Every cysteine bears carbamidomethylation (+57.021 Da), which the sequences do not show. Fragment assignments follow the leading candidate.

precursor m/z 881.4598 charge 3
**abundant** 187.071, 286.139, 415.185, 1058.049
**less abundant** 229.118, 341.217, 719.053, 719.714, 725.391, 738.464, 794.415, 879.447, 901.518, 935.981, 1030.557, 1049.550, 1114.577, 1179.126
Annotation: {"y3 +PPK": 341.217, "y6 +QLR": 738.464, "y7 +Y": 901.518, "y8 +E": 1030.557, "y14++": 879.447, "y15++ +L": 935.981, "y17++ +PF": 1058.049, "y18++ +L": 1114.577, "y19++ +E": 1179.126, "b2 +DA": 187.071, "b3 +V": 286.139, "b4 +E": 415.185, "y17-NH3++": 1049.550, "VE internal": 229.118}
Proposed sequence: DAVELPFLHADLYQEYQLRPPK - probable, 90%
Chemical formula: C123H184N30O35; Calculated mass: 2641.3540 Da; Precursor mass error: +1.3 ppm; Bond coverage: 10 of 21; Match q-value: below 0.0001; Organism: Amycolatopsis mediterranei; Neutral mass: 2641.358 Da

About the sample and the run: Sample: Amycolatopsis mediterranei S699. Protease for the digest: trypsin. Acquisition was done on Q Exactive.